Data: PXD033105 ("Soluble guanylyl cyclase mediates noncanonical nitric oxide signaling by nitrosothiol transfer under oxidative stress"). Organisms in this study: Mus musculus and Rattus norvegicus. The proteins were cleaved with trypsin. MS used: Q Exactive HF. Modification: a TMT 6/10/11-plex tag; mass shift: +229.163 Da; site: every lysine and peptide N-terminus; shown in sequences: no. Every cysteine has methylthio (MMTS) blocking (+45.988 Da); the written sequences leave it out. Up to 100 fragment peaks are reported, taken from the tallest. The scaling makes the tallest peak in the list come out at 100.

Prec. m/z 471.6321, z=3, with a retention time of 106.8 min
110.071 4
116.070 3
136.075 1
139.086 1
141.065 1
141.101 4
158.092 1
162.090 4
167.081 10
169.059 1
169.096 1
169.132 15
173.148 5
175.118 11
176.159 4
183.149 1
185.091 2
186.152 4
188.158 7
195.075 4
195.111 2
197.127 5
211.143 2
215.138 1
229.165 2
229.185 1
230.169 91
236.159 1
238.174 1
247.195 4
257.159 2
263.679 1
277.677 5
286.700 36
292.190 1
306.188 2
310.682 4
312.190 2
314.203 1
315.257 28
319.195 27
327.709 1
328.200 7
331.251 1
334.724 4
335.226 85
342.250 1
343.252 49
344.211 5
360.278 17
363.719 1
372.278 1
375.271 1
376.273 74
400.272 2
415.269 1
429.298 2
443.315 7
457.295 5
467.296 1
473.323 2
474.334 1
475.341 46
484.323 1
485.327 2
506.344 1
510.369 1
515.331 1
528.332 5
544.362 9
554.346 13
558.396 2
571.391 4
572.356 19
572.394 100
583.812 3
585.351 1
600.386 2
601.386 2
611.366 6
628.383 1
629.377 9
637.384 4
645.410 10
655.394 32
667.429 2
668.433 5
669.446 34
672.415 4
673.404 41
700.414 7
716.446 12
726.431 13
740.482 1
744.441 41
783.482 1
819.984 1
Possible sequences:
  IQTTAPPVK | 0.99
Calculated monoisotopic mass: 1411.8804 Da; Precursor error: -4.2 ppm; Bond coverage: 7 of 8; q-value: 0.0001; Order not fixed by the main ion series: Q2-T3
Interpreted peaks:
mz,ion
572.394,y(3)
230.169,whole tag
335.226,y(4)^2
376.273,y(1)
343.252,b(1)
475.341,y(2)
744.441,b(5)
673.404,b(4)
286.700,y(3)^2
669.446,y(4)
655.394,b(4)-18
315.257,a(1)
572.356,b(3)
169.132,internal-PV-28
554.346,b(3)-18
726.431,b(5)-18
716.446,a(5)
645.410,a(4)
544.362,a(3)
443.315,a(2)
197.127,internal-PV
141.101,internal-AP-28
195.111,internal-PP
740.482,y(5)
238.174,y(2)^2
169.096,internal-AP